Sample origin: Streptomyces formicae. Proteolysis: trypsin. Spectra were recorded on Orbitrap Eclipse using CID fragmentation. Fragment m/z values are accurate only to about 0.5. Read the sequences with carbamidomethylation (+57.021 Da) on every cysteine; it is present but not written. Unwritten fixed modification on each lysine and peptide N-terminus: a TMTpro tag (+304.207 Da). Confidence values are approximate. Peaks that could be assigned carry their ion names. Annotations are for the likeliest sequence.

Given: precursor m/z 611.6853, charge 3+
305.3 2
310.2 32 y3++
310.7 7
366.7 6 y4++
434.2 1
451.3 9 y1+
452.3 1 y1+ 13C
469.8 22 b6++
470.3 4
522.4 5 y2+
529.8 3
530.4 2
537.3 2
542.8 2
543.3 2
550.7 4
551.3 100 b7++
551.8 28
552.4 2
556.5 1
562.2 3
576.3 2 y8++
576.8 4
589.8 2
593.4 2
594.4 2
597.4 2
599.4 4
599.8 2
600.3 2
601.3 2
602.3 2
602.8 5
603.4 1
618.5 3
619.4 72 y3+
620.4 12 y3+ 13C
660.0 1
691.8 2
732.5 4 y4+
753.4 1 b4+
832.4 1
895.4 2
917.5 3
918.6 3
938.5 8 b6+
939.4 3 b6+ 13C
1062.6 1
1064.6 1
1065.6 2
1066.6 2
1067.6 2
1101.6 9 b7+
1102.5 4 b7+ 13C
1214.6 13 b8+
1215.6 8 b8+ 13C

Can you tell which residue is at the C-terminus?
Lysine [K].

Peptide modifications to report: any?
No, there is none to report.

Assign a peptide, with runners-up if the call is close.
YVDANAYLPAK (very high)

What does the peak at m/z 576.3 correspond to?
The ion y8++ gives the peak at m/z 576.3; it corresponds to the last 8 residues (ANAYLPAK), charge 2+.

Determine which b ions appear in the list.
b4, b6, b7 and b8.

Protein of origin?
UPF0182 protein KY5_5326 (KY5_5326, A0A291QFT9), residues 263 to 273 (other genes whose proteins hold it: 1).